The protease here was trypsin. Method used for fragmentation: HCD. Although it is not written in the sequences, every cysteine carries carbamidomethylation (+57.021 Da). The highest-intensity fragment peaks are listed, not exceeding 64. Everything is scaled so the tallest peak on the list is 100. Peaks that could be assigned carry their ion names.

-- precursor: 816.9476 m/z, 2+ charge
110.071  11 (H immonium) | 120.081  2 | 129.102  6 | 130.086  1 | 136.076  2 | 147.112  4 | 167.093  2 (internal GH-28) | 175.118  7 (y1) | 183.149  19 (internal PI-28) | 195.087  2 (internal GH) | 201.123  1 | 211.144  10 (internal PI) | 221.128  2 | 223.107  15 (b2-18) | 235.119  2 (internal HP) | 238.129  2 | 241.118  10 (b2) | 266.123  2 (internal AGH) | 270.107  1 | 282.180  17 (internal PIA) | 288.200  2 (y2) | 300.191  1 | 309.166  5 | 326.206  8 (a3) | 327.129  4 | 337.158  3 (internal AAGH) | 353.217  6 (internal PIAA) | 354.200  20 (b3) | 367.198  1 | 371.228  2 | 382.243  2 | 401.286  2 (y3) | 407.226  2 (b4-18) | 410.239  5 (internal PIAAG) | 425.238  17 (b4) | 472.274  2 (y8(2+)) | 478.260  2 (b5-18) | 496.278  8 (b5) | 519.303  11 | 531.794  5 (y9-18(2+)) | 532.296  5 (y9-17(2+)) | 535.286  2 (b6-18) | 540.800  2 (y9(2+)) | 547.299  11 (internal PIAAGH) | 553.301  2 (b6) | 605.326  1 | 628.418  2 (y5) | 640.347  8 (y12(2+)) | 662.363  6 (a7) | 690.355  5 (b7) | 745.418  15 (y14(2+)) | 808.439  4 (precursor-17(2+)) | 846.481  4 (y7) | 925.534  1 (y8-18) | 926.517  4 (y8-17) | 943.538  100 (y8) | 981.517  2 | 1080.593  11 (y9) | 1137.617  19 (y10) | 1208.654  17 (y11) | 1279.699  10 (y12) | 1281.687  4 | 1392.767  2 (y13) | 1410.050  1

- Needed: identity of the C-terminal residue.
  R = arginine.

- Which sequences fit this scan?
  [+42.0106]-TPIAAGHPSMNLLLR
Confidence: 0.99
Not ruled out: none in contention